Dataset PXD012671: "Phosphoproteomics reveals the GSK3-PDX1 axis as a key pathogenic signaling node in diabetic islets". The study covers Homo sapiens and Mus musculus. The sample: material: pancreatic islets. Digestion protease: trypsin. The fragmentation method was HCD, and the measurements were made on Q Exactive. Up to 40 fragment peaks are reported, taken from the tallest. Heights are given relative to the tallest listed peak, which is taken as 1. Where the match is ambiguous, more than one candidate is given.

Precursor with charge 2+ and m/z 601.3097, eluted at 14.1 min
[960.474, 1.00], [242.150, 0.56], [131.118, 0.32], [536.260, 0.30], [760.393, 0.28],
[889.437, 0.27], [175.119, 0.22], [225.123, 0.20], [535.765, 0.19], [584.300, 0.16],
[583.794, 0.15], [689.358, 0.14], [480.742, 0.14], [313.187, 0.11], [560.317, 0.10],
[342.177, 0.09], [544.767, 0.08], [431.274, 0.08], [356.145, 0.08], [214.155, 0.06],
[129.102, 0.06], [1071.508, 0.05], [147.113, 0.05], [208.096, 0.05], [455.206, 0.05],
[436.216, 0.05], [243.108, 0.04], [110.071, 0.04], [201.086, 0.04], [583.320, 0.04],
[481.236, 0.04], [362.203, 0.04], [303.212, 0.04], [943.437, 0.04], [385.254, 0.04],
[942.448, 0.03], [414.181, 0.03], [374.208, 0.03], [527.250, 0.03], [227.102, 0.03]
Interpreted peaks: 175.12: y1 +R | 303.21: y2 +K | 431.27: y3 +Q | 560.32: y4 +E | 689.36: y5 +E | 760.39: y6 +A | 889.44: y7 +E | 960.47: y8 +A | 480.74: y8^2+ | 544.77: y9^2+ +Q | 242.15: b2 +LQ | 313.19: b3 +A | 436.22: y7-H2O^2+ | 1071.51: y9-NH3 | 535.77: y9-H2O^2+ | 536.26: y9-NH3^2+ | 225.12: b2-NH3 | 214.16: a2 | 201.09: internal AE
ID: LQAEAEEQKR - 0.90
PTMs: none; Elemental formula: C49H84N16O19; Theoretical neutral mass: 1200.6099 Da; Explained intensity: 73%; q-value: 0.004; Protein match: LIM domain only protein 7 (LMO7, Q8WWI1); Precursor neutral mass: 1200.605 Da; Residues the ladder does not order: none